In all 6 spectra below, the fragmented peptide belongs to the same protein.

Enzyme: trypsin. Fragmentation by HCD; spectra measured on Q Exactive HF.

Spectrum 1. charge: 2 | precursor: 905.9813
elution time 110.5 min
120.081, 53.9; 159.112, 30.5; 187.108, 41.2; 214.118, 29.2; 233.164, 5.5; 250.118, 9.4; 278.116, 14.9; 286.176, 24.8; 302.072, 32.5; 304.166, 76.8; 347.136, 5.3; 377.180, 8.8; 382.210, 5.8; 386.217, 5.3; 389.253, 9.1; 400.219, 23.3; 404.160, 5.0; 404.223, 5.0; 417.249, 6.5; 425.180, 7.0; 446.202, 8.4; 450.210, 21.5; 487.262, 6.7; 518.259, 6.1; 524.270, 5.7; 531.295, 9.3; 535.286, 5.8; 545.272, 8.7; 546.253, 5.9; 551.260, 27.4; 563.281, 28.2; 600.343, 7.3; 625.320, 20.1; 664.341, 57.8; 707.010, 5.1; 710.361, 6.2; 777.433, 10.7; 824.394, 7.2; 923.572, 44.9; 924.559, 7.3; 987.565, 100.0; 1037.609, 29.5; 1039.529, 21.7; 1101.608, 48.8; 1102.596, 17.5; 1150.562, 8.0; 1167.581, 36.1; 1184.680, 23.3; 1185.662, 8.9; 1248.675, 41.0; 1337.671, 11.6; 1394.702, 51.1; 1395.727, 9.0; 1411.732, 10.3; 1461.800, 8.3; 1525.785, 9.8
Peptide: SVVNYFNPLILTGAM[Oxidation]R
P(correct): 99%
Alternative assignments: -
Peak annotations: y4 at 450.210; y5 at 551.260; y6 at 664.341; y7 at 777.433; y9 at 987.565; y10 at 1101.608; y11 at 1248.675; y12 at 1411.732; y13 at 1525.785; b2 at 187.108; b3 at 286.176; b4 at 400.219; b5 at 563.281; b7 at 824.394; y4-CH4SO at 386.217; y5-CH4SO at 487.262; y6-CH4SO at 600.343; y9-CH4SO at 923.572; y10-CH4SO at 1037.609; y11-CH4SO at 1184.680; y12-NH3 at 1394.702; b4-H2O at 382.210; b5-H2O at 545.272; b5-NH3 at 546.253; a2 at 159.112; a5 at 535.286; internal-VN at 214.118; internal-NY-CO at 250.118; internal-NY at 278.116; internal-VNY at 377.180; internal-NYF at 425.180; immonium F at 120.081

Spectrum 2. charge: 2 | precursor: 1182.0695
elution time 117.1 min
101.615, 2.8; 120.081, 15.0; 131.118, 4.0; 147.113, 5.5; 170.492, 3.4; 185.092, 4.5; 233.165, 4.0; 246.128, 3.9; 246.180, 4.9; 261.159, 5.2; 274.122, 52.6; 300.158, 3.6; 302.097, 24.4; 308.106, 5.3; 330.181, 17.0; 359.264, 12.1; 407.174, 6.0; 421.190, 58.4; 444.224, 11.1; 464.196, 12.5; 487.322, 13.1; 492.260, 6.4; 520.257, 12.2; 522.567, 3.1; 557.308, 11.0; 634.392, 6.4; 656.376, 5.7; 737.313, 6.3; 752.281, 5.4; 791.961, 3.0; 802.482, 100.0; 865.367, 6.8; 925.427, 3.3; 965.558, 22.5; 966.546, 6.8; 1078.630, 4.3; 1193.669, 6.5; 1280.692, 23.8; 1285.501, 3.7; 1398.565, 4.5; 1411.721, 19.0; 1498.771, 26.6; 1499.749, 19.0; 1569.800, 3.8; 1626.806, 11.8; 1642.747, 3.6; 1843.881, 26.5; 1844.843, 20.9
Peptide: IC[Carbamidomethyl]FVGC[Carbamidomethyl]GASMSDLYPAFQLVK
P(correct): 99%
Alternative assignments: -
Peak annotations: y1 at 147.113; y2 at 246.180; y3 at 359.264; y4 at 487.322; y5 at 634.392; y7 at 802.482; y8 at 965.558; y9 at 1078.630; y10 at 1193.669; y11 at 1280.692; y12 at 1411.721; y13 at 1498.771; y14 at 1569.800; y15 at 1626.806; y17 at 1843.881; b2 at 274.122; b3 at 421.190; b4 at 520.257; b6 at 737.313; b8 at 865.367; b12 at 1285.501; b13 at 1398.565; a2 at 246.128; internal-C[Carbamidomethyl]F at 308.106; internal-C[Carbamidomethyl]FV at 407.174; internal-PAFQ at 444.224; internal-C[Carbamidomethyl]FVG at 464.196; internal-PAFQL at 557.308; internal-PAFQLV at 656.376; immonium F at 120.081

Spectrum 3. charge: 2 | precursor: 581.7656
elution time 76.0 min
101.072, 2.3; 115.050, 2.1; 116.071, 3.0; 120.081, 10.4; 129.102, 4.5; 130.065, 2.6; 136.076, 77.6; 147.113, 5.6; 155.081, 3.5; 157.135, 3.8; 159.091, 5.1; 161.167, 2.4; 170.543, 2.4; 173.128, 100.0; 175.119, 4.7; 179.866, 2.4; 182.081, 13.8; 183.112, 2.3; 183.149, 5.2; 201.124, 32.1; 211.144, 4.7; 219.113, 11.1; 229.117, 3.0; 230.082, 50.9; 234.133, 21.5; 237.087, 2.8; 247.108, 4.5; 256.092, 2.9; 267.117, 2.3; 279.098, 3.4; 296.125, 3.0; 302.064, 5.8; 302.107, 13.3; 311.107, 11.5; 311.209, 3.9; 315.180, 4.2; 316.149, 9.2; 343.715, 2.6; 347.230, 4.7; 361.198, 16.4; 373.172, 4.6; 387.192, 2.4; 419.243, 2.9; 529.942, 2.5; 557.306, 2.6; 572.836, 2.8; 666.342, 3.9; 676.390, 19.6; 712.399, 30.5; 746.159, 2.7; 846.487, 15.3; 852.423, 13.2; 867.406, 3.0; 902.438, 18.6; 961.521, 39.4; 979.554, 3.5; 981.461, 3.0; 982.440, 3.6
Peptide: YM[Oxidation]WKLENY
P(correct): 99%
Alternative assignments: -
Peak annotations: y1 at 182.081; y2 at 296.125; y5 at 666.342; y6 at 852.423; b2 at 311.107; b6 at 867.406; b7 at 981.461; y2-NH3 at 279.098; y7-NH3 at 982.440; b2-CH4SO at 247.108; internal-WKLE at 557.306; immonium Y at 136.076; immonium W at 159.091
Probable second peptide in the scan: SLDGITDITVK (2+, m/z 581.32): y1 at 147.113; b2 at 201.124; b3 at 316.149; y3 at 347.230; b4 at 373.172; y6 at 676.390; y9 at 961.521

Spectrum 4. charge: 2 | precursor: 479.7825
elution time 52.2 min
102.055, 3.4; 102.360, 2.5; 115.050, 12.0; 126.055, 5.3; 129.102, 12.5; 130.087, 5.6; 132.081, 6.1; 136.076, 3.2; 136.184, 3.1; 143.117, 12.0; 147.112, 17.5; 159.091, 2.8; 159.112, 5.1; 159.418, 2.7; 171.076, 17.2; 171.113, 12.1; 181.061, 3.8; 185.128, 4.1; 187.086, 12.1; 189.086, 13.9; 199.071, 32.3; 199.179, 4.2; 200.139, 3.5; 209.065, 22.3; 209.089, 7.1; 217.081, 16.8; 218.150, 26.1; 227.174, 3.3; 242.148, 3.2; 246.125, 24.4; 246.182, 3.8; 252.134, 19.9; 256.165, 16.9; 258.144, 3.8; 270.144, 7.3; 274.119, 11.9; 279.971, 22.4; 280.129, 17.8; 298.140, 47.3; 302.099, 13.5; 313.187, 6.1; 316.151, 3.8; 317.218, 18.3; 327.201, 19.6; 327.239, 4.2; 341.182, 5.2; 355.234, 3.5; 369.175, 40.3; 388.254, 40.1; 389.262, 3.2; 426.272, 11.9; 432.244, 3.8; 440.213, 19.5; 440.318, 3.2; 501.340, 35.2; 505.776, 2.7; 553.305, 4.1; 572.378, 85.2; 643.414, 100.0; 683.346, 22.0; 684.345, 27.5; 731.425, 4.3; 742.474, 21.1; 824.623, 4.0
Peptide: ESVAAIAVAK
P(correct): 99%
Alternative assignments: -
Peak annotations: y1 at 147.112; y2 at 218.150; y3 at 317.218; y4 at 388.254; y5 at 501.340; y6 at 572.378; y7 at 643.414; y8 at 742.474; b2 at 217.081; b3 at 316.151; y1-H2O at 129.102; y1-NH3 at 130.087; y2-H2O at 200.139; b2-H2O at 199.071; b3-H2O at 298.140; b4-H2O at 369.175; b5-H2O at 440.213; b6-H2O at 553.305; a1 at 102.055; a2 at 189.086; internal-VA-CO at 143.117; internal-VA at 171.113; internal-AI at 185.128; internal-VAA at 242.148; internal-AAI at 256.165; internal-SVA at 258.144; internal-AAIA at 327.201; internal-VAAI at 355.234

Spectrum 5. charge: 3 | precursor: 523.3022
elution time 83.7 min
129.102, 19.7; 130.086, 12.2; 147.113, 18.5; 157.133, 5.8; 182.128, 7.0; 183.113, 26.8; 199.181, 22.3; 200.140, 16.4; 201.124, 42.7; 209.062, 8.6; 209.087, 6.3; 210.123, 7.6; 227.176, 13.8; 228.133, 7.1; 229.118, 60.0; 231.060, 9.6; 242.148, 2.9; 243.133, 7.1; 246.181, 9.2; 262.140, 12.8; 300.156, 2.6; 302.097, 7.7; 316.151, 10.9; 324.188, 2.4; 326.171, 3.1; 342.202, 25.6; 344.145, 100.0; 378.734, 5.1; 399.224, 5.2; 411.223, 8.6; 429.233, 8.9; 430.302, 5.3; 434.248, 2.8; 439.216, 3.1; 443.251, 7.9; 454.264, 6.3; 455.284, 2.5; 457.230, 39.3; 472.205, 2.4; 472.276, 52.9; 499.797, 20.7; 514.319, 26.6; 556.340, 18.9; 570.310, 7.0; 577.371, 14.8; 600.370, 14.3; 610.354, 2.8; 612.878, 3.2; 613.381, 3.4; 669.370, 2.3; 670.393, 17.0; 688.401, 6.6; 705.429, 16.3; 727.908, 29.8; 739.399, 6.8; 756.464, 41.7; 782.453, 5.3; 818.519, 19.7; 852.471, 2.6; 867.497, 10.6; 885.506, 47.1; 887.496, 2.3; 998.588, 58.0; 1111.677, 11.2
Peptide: IDDLIIEGVKPLDK
P(correct): 99%
Alternative assignments: -
Peak annotations: y1 at 147.113; y2 at 262.140; y4 at 472.276; y5 at 600.370; y7 at 756.464; y7++ at 378.734; y8 at 885.506; y8++ at 443.251; y9 at 998.588; y9++ at 499.797; y10 at 1111.677; y10++ at 556.340; y11++ at 612.878; y12++ at 670.393; y13++ at 727.908; b2 at 229.118; b3 at 344.145; b4 at 457.230; b5 at 570.310; y1-H2O at 129.102; y1-NH3 at 130.086; y4-H2O at 454.264; y8-H2O at 867.497; y8-H2O++ at 434.248; b4-H2O at 439.216; a2 at 201.124; a3 at 316.151; a4 at 429.233; internal-LI-CO at 199.181; internal-LI at 227.176; internal-DD at 231.060; internal-IE at 243.133; internal-IEG at 300.156; internal-PLD at 326.171; internal-DLI at 342.202; internal-IEGV at 399.224; internal-DLII at 455.284; y11++ M+1 at 613.381

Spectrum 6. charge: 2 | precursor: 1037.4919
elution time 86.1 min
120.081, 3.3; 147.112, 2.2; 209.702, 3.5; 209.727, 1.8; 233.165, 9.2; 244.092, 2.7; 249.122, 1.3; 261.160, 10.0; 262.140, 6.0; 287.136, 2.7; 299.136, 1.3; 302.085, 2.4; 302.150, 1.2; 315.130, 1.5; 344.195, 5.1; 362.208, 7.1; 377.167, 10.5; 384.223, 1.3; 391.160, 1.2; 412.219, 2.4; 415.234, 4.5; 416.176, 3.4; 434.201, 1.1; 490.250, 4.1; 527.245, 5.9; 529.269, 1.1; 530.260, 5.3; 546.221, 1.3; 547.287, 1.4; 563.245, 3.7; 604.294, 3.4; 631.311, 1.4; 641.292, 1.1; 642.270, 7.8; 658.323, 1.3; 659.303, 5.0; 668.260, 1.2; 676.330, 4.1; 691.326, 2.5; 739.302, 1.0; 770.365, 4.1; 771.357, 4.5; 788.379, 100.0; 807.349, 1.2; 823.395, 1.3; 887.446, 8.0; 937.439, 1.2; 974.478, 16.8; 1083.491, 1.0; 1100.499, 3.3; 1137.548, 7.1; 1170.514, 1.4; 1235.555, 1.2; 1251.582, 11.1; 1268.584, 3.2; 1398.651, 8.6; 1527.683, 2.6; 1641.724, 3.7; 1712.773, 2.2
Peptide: IFTANEFNYSVPSNIDDK
P(correct): 99%
Alternative assignments: -
Peak annotations: y1 at 147.112; y2 at 262.140; y3 at 377.167; y4 at 490.250; y5 at 604.294; y6 at 691.326; y7 at 788.379; y8 at 887.446; y9 at 974.478; y10 at 1137.548; y11 at 1251.582; y12 at 1398.651; y13 at 1527.683; y14 at 1641.724; y15 at 1712.773; b2 at 261.160; b3 at 362.208; b5 at 547.287; b6 at 676.330; b7 at 823.395; b8 at 937.439; b9 at 1100.499; y7-H2O at 770.365; y7-NH3 at 771.357; b3-H2O at 344.195; b4-H2O at 415.234; b5-NH3 at 530.260; b6-H2O at 658.323; b6-NH3 at 659.303; b10-NH3 at 1170.514; b11-H2O at 1268.584; a2 at 233.165; internal-NE at 244.092; internal-FT at 249.122; internal-TAN at 287.136; internal-PSN at 299.136; internal-ANE at 315.130; internal-NEF at 391.160; internal-PSNI at 412.219; internal-TANE at 416.176; internal-FTAN at 434.201; internal-PSNID at 527.245; internal-PSNIDD at 642.270; immonium F at 120.081

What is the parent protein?
Fructosamine deglycase (BSQ50_11620, A0A3Q8D1D1, Liquorilactobacillus nagelii).

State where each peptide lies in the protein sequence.
ICFVGCGASMSDLYPAFQLVK (20-40), IFTANEFNYSVPSNIDDK (50-67), ESVAAIAVAK (81-90), IDDLIIEGVKPLDK (160-173), SVVNYFNPLILTGAMR (282-297), YMWKLENY (316-323).

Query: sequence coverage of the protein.
27% of the sequence (87 out of 323 residues).